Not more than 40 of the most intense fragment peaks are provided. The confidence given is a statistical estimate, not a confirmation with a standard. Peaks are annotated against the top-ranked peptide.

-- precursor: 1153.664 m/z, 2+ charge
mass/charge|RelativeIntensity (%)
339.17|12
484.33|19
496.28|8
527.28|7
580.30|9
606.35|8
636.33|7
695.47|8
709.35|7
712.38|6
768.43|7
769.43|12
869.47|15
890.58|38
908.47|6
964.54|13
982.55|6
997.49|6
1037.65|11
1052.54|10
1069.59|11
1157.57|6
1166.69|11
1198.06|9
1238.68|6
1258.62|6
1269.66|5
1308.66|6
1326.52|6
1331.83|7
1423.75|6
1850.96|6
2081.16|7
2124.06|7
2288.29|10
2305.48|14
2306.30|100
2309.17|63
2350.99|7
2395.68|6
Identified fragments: 484.33 -> y4, 890.58 -> y8, 1037.65 -> y9 +F, 1166.69 -> y10 +E, 527.28 -> b5, 768.43 -> b7 +QL, 869.47 -> b8 +T, 982.55 -> b9 +L, 1069.59 -> b10 +S, 1269.66 -> b12 +AE, 964.54 -> b9-H2O, 2306.30 -> p
First choice: NLAVEQLTLSAEFPVPLPVLR
Confidence in the match: 90%
Theoretical neutral mass: 2305.3046 Da | Bonds covered: 9 of 20 | Source protein: Large ribosomal subunit protein mL44 (Mrpl44, Q9CY73) | Residues: 172-192 | Species: Mus musculus | Neutral mass: 2305.313 Da | Residues the ladder does not order: N1-E5, Q6-L7, P14-L17, P18-R21

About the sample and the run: The material is from Mus musculus. Recorded for this sample: treatment: proximity-dependent biotinylation of Lima1 interactors; extract: anti-biotin antibody enrichment of biotinylated peptides. Protease used: trypsin. MS instrument: timsTOF Pro. The peak lists were processed by MaxQuant, which moves fragments of known charge to their 1+ m/z.